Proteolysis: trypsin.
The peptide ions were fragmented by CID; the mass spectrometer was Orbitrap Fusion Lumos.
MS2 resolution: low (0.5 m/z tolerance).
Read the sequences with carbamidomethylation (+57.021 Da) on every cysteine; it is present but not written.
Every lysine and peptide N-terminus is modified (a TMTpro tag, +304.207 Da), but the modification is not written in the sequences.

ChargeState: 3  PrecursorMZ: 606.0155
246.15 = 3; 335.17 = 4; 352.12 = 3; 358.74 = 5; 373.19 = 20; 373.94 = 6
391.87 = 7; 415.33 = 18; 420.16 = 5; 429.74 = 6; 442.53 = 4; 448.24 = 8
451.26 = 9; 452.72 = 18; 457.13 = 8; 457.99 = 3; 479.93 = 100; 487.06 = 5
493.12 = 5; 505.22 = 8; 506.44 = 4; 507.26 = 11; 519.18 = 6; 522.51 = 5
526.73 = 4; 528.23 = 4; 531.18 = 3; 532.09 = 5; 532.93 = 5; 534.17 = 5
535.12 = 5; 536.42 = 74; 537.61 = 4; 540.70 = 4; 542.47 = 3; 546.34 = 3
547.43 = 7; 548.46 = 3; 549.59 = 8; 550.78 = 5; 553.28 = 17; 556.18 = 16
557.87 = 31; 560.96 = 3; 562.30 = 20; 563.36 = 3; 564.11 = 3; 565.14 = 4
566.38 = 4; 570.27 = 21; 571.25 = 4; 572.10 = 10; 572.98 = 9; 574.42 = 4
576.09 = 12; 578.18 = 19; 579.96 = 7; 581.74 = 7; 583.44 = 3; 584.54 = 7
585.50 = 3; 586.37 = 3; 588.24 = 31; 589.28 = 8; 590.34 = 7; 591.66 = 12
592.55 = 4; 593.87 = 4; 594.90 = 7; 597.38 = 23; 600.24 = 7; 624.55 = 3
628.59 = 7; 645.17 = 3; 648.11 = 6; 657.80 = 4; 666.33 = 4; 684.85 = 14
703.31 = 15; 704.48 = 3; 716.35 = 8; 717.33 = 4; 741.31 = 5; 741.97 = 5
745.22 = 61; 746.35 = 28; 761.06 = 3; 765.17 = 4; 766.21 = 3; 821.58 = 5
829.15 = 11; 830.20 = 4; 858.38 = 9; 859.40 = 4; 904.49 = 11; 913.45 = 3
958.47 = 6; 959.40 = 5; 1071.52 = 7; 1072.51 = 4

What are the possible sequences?
QVLALELPEALCR
P(correct): 99%

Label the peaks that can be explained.
b6²⁺	479.93
b7²⁺	536.42
y6	745.22
y6 M+1	746.35
y6²⁺	373.19
b5²⁺	415.33
b10²⁺	684.85
b8-H2O²⁺	576.09
y7	858.38
b4	716.35
y3	448.24
y4	519.18
b4 M+1	717.33
y7 M+1	859.40
y2	335.17

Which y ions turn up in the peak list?
y2, y3, y4, y6 and y7.

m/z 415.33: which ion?
The signal at m/z 415.33 corresponds to b5²⁺, namely the first 5 residues (QVLAL), charge 2+.